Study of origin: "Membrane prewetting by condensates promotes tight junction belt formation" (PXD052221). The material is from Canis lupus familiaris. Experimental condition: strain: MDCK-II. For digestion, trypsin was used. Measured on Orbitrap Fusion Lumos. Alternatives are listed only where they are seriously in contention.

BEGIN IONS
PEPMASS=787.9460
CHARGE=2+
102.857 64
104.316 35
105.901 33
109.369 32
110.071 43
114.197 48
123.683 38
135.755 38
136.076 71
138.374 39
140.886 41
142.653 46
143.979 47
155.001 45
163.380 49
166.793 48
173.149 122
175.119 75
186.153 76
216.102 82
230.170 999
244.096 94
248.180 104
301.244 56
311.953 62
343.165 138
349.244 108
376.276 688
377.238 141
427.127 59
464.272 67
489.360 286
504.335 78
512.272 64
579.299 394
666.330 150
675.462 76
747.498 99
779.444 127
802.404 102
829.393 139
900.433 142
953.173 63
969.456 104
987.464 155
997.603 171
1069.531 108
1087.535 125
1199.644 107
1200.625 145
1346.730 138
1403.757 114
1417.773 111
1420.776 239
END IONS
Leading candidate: [+229.1629]-FSDSYASVIK[+229.1629]
Confidence: 99%
Mods: a TMT 6/10/11-plex tag on the N-terminus and a TMT 6/10/11-plex tag on K10; Error: +1.1 ppm; Share of listed intensity explained: 52%; Measured neutral mass: 1573.877 Da; Residues the ladder does not order: none
Fragment ions: y1 376.28, y2 489.36, y4 675.46, b1 377.24, b2 464.27, b3 579.30, b4 666.33, b5 829.39, b6 900.43, b7 987.46, b7-H2O 969.46, a1 349.24, imm(Y) 136.08, tag ion 230.17